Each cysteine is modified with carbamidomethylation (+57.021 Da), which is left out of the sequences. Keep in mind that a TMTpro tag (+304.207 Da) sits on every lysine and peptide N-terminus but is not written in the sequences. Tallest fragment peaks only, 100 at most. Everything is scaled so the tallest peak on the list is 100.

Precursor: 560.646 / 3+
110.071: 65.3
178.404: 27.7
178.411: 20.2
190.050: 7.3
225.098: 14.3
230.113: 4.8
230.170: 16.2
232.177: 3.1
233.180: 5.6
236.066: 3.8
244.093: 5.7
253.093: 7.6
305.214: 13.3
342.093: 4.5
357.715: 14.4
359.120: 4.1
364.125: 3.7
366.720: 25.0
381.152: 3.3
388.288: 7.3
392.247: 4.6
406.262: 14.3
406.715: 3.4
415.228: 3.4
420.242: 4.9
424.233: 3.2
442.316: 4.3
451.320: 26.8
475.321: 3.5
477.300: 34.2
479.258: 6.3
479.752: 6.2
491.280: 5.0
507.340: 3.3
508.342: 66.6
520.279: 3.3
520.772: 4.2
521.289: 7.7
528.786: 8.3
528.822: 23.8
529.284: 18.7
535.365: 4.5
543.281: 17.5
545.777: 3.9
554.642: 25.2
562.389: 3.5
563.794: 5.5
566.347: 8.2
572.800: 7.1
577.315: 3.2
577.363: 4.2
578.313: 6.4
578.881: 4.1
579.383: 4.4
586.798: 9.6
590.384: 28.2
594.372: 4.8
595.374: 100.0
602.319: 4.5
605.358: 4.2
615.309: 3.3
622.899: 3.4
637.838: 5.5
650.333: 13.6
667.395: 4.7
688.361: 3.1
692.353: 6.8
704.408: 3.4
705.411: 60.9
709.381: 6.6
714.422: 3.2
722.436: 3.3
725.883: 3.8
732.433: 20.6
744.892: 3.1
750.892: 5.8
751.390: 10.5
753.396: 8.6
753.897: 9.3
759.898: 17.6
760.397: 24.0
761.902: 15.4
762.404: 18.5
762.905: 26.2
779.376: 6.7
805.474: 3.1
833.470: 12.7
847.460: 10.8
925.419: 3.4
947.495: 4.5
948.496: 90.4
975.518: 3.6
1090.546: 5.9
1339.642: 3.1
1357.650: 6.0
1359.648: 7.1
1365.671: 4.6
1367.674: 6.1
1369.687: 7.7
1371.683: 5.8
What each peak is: 451.320 y(1) +K; 508.342 y(2) +G; 595.374 y(3) +S; 732.433 y(4) +H; 366.720 y(4)++; 847.460 y(5) +D; 424.233 y(5)++; 975.518 y(6) +Q; 1090.546 y(7) +D; 545.777 y(7)++; 602.319 y(8)++ +L; 637.838 y(9)++ +A; 406.262 b(1) +T; 477.300 b(2) +A; 590.384 b(3) +L; 705.411 b(4) +D; 833.470 b(5) +Q; 948.496 b(6) +D; 543.281 b(7)++ +H; 586.798 b(8)++ +S; 615.309 b(9)++ +G; 577.363 y(3)-H2O; 714.422 y(4)-H2O; 357.715 y(4)-H2O++; 415.228 y(5)-H2O++; 479.258 y(6)-H2O++; 479.752 y(6)-NH3++; 562.389 a(3); 805.474 a(5); 554.642 prec-H2O+++; 225.098 int(HS); 244.093 int(DQ); 253.093 int(DH); 359.120 int(DQD); 381.152 int(QDH); 110.071 imm(H); 305.214 whole tag
ID: TALDQDHSGK - confident, 99%
Modifications: only the fixed ones
Calculated mass: 1678.9135 Da
Intensity explained: 60%
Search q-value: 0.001
Organism: Homo sapiens
Specificity: one end was not made by the enzyme
Order not shown by the fragments: none

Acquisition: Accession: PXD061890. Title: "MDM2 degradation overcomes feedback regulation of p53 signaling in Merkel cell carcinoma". organism=Homo sapiens. Proteolysis was carried out with trypsin. Tandem mass spectra were obtained on Orbitrap Fusion Lumos by means of HCD fragmentation.